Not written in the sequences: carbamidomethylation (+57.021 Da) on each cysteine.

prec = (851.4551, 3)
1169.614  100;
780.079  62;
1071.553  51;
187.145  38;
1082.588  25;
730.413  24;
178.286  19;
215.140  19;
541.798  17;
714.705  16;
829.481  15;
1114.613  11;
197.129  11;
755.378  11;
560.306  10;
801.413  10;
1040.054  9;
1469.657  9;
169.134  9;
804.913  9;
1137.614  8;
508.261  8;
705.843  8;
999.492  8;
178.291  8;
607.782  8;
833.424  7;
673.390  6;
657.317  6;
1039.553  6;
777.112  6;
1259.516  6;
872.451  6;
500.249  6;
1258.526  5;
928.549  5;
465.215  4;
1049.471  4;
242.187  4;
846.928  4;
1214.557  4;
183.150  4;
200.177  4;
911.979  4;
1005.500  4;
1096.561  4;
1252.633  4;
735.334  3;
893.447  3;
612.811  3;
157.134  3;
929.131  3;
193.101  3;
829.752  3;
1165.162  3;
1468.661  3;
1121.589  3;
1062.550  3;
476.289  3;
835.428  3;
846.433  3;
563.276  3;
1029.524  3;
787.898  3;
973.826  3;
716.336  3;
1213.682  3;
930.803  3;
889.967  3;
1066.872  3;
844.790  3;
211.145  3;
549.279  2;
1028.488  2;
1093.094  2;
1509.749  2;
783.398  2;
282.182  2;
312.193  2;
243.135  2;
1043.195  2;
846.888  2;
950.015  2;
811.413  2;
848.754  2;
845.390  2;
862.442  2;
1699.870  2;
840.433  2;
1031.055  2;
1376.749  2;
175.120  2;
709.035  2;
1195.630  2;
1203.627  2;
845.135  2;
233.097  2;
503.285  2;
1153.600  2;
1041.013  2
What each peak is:
- 503.285: y4
- 560.306: y5 +G
- 673.390: y6 +I
- 730.413: y7 +G
- 829.481: y8 +V
- 928.549: y9 +V
- 1114.613: y11 +GE
- 1213.682: y12 +V
- 1376.749: y13 +Y
- 1699.870: y16 +GHE
- 1071.553: y20^2
- 1169.614: y22^2 +PV
- 780.079: y22^3
- 215.140: b2 +TI
- 312.193: b3 +P
- 862.442: b16^2
- 911.979: b17^2 +V
- 1203.627: b23^2
- 1039.553: y20-64^2
- 1062.550: y20-18^2
- 1137.614: y22-64^2
- 197.129: b2-18
- 187.145: a2
- 183.150: internal-IP-28
- 211.145: internal-IP
- 1040.054: y20-64^2 isotope
Best match: TIPVPM[Oxidation]VVGHEYVGEVVGIGQEVK
ID confidence: 99%
Chemical formula: C115H186N28O35S
Monoisotopic mass: 2551.3356 Da
Error: +3.1 ppm
Bonds covered: 14 of 23
From protein: L-threonine 3-dehydrogenase (tdh, Q8XEJ1)
Position in protein: 54-77
Order not shown by the fragments: T1-I2, P5-V8, G9-E11, G14-E15, Q21-V23

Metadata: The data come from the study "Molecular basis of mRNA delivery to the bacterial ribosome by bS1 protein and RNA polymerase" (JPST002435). In terms of species, the sample is from Escherichia coli. The sample: fraction: peptide SEC fraction 7. Proteins were cut into peptides with trypsin. Fragment spectra were generated by HCD and measured on Orbitrap Fusion Lumos.